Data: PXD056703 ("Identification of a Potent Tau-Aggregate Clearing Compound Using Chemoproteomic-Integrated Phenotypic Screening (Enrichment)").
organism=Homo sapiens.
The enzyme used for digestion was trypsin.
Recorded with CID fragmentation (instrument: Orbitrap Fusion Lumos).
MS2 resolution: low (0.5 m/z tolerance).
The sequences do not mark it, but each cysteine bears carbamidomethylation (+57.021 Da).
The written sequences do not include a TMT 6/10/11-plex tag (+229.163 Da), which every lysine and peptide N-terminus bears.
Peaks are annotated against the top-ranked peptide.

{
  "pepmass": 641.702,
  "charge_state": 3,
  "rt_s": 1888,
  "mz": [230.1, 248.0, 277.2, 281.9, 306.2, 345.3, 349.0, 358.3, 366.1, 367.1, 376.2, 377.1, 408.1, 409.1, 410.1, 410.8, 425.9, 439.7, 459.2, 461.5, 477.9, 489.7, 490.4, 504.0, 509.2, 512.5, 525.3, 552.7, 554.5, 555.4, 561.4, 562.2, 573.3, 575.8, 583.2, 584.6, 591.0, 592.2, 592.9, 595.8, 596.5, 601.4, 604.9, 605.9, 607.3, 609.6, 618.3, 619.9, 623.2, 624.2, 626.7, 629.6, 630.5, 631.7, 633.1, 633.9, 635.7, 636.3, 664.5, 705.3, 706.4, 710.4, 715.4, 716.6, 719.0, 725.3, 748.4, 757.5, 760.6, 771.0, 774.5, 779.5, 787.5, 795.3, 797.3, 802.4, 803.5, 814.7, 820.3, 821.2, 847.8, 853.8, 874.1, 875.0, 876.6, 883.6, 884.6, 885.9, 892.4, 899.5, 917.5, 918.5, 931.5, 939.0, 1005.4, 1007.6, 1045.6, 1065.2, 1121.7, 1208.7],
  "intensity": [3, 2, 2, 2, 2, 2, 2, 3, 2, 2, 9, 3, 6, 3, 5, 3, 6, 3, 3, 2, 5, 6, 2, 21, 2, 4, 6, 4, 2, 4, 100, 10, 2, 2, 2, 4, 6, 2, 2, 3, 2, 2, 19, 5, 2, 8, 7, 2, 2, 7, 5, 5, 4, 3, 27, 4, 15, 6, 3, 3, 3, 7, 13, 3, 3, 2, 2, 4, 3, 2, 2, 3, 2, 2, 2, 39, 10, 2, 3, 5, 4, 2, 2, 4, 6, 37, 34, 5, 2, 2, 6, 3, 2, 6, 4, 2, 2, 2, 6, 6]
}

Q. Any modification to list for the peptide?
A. No.

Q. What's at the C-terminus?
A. K, that is, lysine.

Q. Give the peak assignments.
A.
y1 +K	376.2
y3 +NQ	618.3
y5 +SP	802.4
y6 +D	917.5
y6(2+)	459.2
b4(2+)	504.0
b5 +D	1121.7
b5(2+)	561.4
y8(2+) or b6(2+)	604.9
y4 or b2	715.4
p-H2O(3+)	635.7
y1 iso1	377.1
y5 iso1	803.5
y6 iso1	918.5

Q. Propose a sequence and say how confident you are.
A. KQYQDSPNQK
Confidence in the match: confident

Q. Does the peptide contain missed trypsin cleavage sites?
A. Uncut after K1; total 1.

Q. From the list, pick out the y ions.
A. y1, y3, y5 and y6.

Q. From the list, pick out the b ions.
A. b4 and b5.

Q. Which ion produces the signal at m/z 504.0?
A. At m/z 504.0 the ion is b4(2+), which denotes the first 4 residues (KQYQ), charge 2+.